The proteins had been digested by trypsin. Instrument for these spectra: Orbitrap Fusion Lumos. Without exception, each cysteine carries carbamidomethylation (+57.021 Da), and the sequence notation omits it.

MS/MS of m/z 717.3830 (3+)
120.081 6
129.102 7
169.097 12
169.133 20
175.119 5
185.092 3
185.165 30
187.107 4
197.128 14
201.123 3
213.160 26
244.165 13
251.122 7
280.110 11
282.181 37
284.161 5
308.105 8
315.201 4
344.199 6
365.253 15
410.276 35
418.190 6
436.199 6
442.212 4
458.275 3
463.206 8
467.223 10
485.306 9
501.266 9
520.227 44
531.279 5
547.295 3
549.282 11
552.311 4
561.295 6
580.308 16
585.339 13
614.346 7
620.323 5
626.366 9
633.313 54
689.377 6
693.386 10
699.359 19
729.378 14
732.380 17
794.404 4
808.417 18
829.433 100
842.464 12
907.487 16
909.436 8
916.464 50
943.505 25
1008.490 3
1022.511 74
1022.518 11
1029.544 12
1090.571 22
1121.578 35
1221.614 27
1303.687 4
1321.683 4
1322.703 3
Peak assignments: y1 = 175.119, y4 = 463.206, y5 = 520.227, y6 = 633.313, y7 = 732.380, y8 = 829.433, y9 = 916.464, y10 = 1029.544, y14(2+) = 729.378, y16(2+) = 842.464, b2 = 201.123, b4 = 467.223, b5 = 580.308, b6 = 693.386, b7 = 808.417, b8 = 907.487, b9 = 1022.518, b10 = 1121.578, b10(2+) = 561.295, b12 = 1321.683, b12-H2O = 1303.687, a5 = 552.311, int PV-CO = 169.133, int SP = 185.092, int VL-CO = 185.165, int PV = 197.128, int VL = 213.160, int SPV = 284.161
Hits:
1. ISEHLLDVDVLSPVLGGACR (prob. 99%)
Calculated monoisotopic mass: 2149.1201 Da
Matched intensity: 55%
Cleavages seen: 15 of 19
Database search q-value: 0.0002
Precursor neutral mass: 2149.127 Da
Order not shown by the fragments: I1-S2, E3-H4, G17-C19